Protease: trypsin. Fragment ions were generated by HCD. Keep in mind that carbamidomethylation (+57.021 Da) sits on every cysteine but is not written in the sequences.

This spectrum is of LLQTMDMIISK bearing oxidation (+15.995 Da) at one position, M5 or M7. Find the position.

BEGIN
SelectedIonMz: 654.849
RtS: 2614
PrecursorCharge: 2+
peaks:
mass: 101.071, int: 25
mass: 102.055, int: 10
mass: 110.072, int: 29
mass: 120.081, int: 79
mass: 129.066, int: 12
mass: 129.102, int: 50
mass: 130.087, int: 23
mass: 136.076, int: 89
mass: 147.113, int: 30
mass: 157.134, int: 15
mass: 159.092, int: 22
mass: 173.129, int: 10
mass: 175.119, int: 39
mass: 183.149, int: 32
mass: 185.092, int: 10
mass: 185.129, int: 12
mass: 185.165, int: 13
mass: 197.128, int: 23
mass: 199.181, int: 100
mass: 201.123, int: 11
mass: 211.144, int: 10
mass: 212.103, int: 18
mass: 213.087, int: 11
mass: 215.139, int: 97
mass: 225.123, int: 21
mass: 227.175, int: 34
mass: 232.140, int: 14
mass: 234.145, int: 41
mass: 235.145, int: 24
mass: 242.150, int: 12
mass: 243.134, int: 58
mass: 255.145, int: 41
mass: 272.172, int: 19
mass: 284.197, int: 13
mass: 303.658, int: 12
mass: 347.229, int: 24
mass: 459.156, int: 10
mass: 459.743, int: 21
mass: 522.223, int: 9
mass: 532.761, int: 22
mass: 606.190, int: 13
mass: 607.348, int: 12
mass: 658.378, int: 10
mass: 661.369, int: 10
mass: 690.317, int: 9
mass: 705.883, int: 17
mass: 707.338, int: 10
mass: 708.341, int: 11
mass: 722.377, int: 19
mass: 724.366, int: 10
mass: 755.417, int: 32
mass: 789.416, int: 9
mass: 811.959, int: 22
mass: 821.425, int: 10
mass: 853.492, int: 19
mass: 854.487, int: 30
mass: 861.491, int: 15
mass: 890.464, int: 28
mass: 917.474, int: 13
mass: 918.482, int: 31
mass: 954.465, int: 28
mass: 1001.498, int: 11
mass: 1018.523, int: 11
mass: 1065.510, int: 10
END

ion(s): y5 at 607.348 and y6 at 722.377 | fits: M7 | does not fit: M5. The modification resides on M7; written in full, LLQTMDM(+15.99)IISK.

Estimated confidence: very strong, 99%
Ion assignments: 199.181 a2, 129.102 y1-H2O, 234.145 y2, 227.175 b2, 147.113 y1, 890.464 y8-CH4SO, 954.465 y8, 101.071 immonium Q, 347.229 y3, 130.087 y1-NH3, 532.761 y9-H2O(2+), 722.377 y6, 607.348 y5, 1018.523 y9-CH4SO, 658.378 y6-CH4SO, 789.416 y7-CH4SO